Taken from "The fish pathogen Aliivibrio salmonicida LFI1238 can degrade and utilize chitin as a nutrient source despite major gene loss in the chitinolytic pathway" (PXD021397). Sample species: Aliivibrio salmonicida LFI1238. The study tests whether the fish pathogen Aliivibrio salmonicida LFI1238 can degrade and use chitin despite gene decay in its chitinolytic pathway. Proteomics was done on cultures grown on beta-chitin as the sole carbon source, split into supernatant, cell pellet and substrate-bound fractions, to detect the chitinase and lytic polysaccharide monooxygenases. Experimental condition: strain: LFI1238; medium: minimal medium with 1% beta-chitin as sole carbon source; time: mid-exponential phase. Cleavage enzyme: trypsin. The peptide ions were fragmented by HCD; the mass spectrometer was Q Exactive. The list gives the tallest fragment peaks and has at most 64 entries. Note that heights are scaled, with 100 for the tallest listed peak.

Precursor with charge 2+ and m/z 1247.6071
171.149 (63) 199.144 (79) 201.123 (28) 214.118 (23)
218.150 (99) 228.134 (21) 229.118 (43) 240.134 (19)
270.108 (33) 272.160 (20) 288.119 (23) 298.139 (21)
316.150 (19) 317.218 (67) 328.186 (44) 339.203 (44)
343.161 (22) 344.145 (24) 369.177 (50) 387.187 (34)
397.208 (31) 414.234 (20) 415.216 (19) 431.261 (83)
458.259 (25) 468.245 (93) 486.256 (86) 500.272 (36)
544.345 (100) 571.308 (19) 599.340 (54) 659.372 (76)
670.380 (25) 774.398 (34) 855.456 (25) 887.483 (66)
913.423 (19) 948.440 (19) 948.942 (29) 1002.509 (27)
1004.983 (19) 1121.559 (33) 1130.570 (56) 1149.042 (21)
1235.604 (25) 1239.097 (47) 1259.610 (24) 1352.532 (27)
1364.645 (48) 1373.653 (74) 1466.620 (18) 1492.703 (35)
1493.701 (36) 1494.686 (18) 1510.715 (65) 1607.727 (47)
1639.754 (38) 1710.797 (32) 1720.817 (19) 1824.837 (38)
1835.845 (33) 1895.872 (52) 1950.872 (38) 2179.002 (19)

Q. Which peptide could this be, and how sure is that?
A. VVESAIANAEHNEGADIDDLNVAK (prob. 0.99)

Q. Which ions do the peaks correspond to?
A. y2 218.15, y3 317.22, y4 431.26, y5 544.35, y6 659.37, y7 774.40, y8 887.48, y9 1002.51, y11 1130.57, y12 1259.61, y13 1373.65, y14 1510.72, y15 1639.75, y16 1710.80, y17 1824.84, y18 1895.87, y18++ 948.44, y19++ 1004.98, b2 199.14, b3 328.19, b4 415.22, b5 486.26, b6 599.34, b7 670.38, b9 855.46, b11 1121.56, b12 1235.60, b13 1364.65, b15 1492.70, b16 1607.73, b17 1720.82, b18 1835.85, b19 1950.87, y2-NH3 201.12, y4-NH3 414.23, b4-H2O 397.21, b5-H2O 468.25, a2 171.15, a5 458.26, prec-NH3++ 1239.10, internal NV 214.12, internal LN 228.13, internal VE 229.12, internal ESA-H2O 270.11, internal SAI 272.16, internal ESA 288.12, internal VES-H2O 298.14, internal VES 316.15, internal DLN 343.16, internal DID 344.15, internal VESA 387.19, y18++ isotope 948.94, b15 isotope 1493.70